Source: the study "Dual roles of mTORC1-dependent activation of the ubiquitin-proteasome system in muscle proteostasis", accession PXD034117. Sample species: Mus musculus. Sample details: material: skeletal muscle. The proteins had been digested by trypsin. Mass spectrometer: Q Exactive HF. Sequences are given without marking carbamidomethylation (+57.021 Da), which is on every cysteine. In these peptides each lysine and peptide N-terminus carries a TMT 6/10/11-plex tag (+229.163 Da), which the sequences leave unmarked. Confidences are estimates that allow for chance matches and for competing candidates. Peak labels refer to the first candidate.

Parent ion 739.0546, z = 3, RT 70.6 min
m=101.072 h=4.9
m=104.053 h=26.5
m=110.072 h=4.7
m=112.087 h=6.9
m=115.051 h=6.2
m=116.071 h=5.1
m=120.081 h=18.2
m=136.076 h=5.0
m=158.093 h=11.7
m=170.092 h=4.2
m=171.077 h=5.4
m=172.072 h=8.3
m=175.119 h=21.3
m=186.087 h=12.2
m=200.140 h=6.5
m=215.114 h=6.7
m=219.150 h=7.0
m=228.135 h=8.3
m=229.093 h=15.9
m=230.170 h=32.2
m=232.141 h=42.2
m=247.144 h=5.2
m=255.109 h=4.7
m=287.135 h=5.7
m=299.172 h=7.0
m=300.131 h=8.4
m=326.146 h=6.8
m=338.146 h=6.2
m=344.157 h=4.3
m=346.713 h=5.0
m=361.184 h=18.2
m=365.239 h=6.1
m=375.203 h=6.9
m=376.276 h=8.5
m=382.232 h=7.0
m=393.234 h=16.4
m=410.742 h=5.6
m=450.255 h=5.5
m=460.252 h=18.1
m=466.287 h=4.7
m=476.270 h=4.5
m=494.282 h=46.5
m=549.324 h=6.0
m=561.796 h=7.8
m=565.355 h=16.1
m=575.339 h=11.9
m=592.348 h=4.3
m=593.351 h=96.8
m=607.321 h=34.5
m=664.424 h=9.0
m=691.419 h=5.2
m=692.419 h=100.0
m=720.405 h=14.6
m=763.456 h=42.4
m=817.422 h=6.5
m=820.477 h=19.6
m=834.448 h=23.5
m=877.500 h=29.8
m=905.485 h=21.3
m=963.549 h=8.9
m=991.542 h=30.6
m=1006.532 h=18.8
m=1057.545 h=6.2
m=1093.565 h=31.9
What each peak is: y1 +R 175.12, y2 +G 232.14, y3 +E 361.18, y4 +V 460.25, y5 +F 607.32, y6 +L 720.41, y7 +N 834.45, y8 +A 905.49, y9 +T 1006.53, y10 +S 1093.57, b1 +Y 393.23, b2 +T 494.28, b3 +V 593.35, b4 +V 692.42, b5 +A 763.46, b6 +G 820.48, b7 +G 877.50, b8 +N 991.54, y1-NH3 158.09, y2-NH3 215.11, y3-NH3 344.16, y7-NH3 817.42, b2-H2O 476.27, b3-H2O 575.34, a1 365.24, a2 466.29, a3 565.36, a4 664.42, a8 963.55, internal-GG 115.05, internal-GN 172.07, internal-AN 186.09, internal-NL-CO 200.14, internal-FV-CO 219.15, internal-NL 228.14, internal-GGN 229.09, internal-FV 247.14, internal-TAN 287.14, internal-ANL 299.17, internal-AGGN 300.13, internal-NLF 375.20, M immonium 104.05, R-NH3 immonium 112.09, F immonium 120.08, Y immonium 136.08, tag ion 230.17
Possible sequences:
  YTVVAGGNMSTANLFVEGR | 0.99
Modifications: only the fixed ones
Formula: C94[13C]4H156N25[15N]O30S
Precursor error: +5.1 ppm
Intensity explained: 90%
From protein: Titin (Ttn, A2ASS6)
Location: 3133-3151
Protein's organism: Mus musculus
Observed mass: 2214.142 Da
Order not fixed by the main ion series: none